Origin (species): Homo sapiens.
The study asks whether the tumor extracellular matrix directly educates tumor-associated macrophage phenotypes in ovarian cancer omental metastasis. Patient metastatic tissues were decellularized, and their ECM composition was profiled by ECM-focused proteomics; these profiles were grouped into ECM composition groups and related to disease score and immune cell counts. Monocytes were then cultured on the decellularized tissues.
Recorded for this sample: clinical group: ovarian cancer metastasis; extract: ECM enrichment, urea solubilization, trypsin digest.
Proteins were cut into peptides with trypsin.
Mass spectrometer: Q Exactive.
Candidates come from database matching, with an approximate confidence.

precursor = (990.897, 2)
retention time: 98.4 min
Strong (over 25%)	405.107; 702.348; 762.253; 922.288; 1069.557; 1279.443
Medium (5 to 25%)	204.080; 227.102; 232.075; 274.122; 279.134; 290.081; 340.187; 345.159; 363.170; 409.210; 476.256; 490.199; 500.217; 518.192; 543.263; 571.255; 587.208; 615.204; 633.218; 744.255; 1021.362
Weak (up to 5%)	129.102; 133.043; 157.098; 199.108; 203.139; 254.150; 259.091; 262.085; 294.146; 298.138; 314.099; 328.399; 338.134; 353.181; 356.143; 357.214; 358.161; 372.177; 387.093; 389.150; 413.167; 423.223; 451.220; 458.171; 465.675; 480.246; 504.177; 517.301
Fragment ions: 702.348 is y6, 1279.443 is b10, 405.107 is b3, 762.253 is b6, 922.288 is b7, 633.218 is b5, 1021.362 is b8, 363.170 is y3, 227.102 is int EP, 340.187 is int PEI, 518.192 is b4, 744.255 is b6-H2O, 571.255 is int PEIC(cam)A, 232.075 is int C(cam)A, 500.217 is int PEIC(cam), 615.204 is b5-H2O, 490.199 is a4, 274.122 is int IC(cam), 290.081 is b2, 345.159 is y3-H2O, 204.080 is int C(cam)A-CO, 476.256 is y4, 358.161 is int EDI, 338.134 is int EEP-H2O, 504.177 is int DEC(cam)V, 389.150 is int EC(cam)V, 199.108 is int EP-CO, 133.043 is a1, 203.139 is y2, 387.093 is b3-H2O, 259.091 is int EE, 356.143 is int EEP, 262.085 is a2
Suggested sequence: C(cam)EDIDEC(cam)VEEPEIC(cam)AL (0.99)
Modifications: carbamidomethylation on C1, carbamidomethylation on C7 and carbamidomethylation on C14; Chemical formula: C79H125N19O34S3; Cleavages seen: 11 of 15; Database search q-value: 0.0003; Measured neutral mass: 1979.779 Da; Termini: one end was not made by the enzyme